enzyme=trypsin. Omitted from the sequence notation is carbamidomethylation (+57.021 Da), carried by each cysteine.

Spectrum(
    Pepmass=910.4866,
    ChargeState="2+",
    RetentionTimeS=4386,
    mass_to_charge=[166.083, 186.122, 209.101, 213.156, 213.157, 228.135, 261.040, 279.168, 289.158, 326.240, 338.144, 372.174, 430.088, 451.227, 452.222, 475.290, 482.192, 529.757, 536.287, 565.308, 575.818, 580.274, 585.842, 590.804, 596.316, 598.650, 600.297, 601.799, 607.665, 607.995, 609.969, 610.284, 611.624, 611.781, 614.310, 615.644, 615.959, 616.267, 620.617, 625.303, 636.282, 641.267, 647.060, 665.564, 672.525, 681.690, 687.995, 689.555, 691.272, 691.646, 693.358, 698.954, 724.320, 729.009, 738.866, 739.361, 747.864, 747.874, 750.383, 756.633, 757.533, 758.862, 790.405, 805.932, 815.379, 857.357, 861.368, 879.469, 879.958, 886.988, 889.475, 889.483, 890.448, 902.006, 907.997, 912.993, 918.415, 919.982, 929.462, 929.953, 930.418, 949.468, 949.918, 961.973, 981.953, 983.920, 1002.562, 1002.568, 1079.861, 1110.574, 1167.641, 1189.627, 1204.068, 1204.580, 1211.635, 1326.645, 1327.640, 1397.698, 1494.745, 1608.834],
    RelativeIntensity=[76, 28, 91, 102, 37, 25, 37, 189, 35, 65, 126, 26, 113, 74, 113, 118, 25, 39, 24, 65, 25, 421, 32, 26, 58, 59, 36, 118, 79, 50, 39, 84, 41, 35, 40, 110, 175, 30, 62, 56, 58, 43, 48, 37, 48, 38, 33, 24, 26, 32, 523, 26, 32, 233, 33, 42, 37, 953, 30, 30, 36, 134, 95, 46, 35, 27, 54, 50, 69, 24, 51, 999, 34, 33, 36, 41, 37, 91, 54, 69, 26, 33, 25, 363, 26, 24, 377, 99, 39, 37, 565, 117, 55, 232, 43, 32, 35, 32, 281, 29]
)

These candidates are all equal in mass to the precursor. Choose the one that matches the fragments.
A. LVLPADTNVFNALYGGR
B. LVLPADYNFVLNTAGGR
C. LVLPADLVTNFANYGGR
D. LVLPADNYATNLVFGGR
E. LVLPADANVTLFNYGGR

Candidate A. Per candidate, the matched b and y ions number 12 for A, 8 for B, 9 for C, 8 for D and 9 for E.

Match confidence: high
Fragment annotation:
y14^2 747.874
y14 1494.745
y4 452.222
y5 565.308
b3 326.240
y11 1211.635
y14-NH3^2 739.361
y10 1110.574
b2 213.157
y3 289.158
y12 13C 1327.640
y14-H2O^2 738.866
y12 1326.645
y13 1397.698
y7 750.383